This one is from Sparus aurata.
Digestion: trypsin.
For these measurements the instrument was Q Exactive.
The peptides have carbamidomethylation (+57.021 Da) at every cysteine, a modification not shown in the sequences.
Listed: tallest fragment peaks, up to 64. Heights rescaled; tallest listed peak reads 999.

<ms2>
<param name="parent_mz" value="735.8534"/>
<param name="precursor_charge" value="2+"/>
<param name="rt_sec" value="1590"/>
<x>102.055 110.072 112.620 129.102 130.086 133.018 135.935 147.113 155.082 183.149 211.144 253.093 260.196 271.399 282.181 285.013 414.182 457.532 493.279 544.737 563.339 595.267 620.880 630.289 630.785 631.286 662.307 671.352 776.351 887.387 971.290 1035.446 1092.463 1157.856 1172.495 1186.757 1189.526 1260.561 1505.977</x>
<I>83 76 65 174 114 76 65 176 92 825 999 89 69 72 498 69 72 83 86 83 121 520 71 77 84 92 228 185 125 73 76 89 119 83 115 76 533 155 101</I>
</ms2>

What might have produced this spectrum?
PLAPGMQNGSENQK (99%)

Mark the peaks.
immonium E at 102.055; y1-H2O+ at 129.102; y1-NH3+ at 130.086; y1+ at 147.113; PG internal at 155.082; a2+ at 183.149; b2+ at 211.144; b3+ at 282.181; PGMQ internal at 414.182; y11++ at 595.267; y12++ at 630.785; y12++ isotope at 631.286; y6+ at 662.307; y7+ at 776.351; y8-NH3+ at 887.387; y9+ at 1035.446; y10+ at 1092.463; y11-NH3+ at 1172.495; y11+ at 1189.526; y12+ at 1260.561

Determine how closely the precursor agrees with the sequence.
A theoretical m/z of 735.8539 puts the error at -0.7 ppm.